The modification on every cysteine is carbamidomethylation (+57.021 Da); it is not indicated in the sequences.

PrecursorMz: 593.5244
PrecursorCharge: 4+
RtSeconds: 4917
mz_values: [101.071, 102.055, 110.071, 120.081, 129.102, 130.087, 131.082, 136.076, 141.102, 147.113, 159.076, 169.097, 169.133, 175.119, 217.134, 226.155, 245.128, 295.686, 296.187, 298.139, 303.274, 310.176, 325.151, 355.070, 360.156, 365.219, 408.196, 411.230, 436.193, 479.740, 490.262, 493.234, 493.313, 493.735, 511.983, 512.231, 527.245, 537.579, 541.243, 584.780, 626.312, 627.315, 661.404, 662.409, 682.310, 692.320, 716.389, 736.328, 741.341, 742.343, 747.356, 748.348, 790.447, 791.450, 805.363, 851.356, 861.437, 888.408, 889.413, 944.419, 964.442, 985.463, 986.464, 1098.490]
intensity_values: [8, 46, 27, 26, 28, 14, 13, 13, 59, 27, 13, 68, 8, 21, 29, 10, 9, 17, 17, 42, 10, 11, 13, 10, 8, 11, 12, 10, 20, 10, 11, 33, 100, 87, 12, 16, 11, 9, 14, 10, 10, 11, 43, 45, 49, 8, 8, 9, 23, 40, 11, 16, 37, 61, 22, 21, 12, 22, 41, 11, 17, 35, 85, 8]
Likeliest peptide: ASPAPGSGHPEGPGAHLDMN[Deamidated]SLDR (confidence 0.85)
Chemical formula: C98H151N31O36S; Mass error: +1.1 ppm; Backbone bonds with an ion: 9 of 23; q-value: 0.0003; Precursor neutral mass: 2370.068 Da; Stretches of unproven order: A1-S2, P3-A4, P5-H9, P10-E11, G12-H16, M19-N20, S21-D23
Fragment matches:
imm. E	102.055
imm. H	110.071
a2	131.082
b2	159.076
y1	175.119
y6-NH3 2+	360.156
y4	490.262
y20 3+	682.310
y13 2+	692.320
y6	736.328
y15 2+	805.363
y7	851.356
y8	964.442
y22-NH3 2+	1098.490

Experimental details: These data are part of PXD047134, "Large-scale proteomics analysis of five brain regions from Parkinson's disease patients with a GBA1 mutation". Origin (species): Homo sapiens. Conditions of this sample: material: brain tissue; clinical group: idiopathic Parkinson's disease. Proteins were digested with trypsin. Instrument = Q Exactive HF; fragmentation = HCD.